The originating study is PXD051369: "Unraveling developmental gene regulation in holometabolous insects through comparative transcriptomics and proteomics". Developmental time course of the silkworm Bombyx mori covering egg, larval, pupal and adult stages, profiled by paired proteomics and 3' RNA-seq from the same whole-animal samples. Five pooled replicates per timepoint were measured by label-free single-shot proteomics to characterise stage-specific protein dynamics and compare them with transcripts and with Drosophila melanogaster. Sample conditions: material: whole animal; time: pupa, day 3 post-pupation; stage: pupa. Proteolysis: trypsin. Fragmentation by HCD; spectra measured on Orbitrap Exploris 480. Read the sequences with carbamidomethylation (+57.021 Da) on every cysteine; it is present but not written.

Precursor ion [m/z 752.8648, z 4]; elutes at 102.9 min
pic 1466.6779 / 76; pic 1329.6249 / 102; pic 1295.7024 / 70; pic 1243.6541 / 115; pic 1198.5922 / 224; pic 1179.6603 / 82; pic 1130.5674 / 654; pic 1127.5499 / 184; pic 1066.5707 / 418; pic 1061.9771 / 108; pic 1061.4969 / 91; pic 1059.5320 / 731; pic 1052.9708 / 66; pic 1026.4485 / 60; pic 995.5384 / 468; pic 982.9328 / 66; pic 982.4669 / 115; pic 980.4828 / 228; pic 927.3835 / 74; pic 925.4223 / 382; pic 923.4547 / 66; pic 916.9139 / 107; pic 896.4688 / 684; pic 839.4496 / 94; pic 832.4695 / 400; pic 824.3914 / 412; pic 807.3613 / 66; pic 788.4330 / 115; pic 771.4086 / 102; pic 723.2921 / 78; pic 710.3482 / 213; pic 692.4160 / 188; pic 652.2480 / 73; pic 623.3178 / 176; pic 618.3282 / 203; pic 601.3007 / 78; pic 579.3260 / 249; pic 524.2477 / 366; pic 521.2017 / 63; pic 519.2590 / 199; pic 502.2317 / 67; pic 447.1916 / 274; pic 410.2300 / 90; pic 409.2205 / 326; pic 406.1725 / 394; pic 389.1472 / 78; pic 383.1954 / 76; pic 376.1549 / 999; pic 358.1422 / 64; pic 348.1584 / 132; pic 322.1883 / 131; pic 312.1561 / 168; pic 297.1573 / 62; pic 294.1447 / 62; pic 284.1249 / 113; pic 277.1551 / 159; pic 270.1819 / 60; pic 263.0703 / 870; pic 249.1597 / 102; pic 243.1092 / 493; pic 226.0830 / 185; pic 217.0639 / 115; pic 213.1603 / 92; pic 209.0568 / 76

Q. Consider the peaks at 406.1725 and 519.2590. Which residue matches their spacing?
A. The observed gap, 113.0865, agrees with the residue mass of leucine or isoleucine (L/I), 113.0841.

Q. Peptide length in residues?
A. Length: 28 residues.

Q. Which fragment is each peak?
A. y2 322.1883, y3 409.2205, y4 524.2477, y5 623.3178, y6 710.3482, y7 824.3914, y8 923.4547, y9 980.4828, y10 1127.5499, y11 1198.5922, y12 1329.6249, y13 1466.6779, y17 2+ 925.4223, b2 243.1092, b3 406.1725, b4 519.2590, b5 618.3282, b7 788.4330, y7-NH3 807.3613, y17-NH3 2+ 916.9139, y20-NH3 2+ 1052.9708, b2-NH3 226.0830, b3-NH3 389.1472, b4-NH3 502.2317, b5-NH3 601.3007, b7-NH3 771.4086, VLG internal 270.1819, PNGDHM internal 652.2480

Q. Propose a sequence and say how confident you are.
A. NQYLVLGVGTNPNGDHMAFGVNSVDSFR
Confidence: 99%